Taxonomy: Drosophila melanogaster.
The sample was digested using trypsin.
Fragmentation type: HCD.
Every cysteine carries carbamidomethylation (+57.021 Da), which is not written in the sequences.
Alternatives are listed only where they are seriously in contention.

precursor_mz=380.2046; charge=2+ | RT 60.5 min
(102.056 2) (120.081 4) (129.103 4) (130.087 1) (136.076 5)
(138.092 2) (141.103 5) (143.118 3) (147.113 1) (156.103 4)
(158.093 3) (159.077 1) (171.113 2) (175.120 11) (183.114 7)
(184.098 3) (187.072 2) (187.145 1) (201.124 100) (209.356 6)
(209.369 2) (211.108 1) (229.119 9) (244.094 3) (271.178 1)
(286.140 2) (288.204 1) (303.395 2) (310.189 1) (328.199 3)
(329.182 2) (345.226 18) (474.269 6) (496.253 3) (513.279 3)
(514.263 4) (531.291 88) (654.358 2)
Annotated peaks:
mz,ion
102.056,imm. E
143.118,int LG-CO
158.093,y1-NH3
159.077,int GE-CO
171.113,int LG
175.120,y1
187.072,int GE
201.124,a2
211.108,b2-H2O
229.119,b2
244.094,int GEG
271.178,y2-NH3
286.140,b3
288.204,y2
328.199,y3-NH3
345.226,y3
474.269,y4
513.279,y5-H2O
514.263,y5-NH3
531.291,y5
Match: DLGEGIR
Estimated confidence: tentative
Next best: DIGEGIR - tentative
The I/L forms fit the peaks equally well.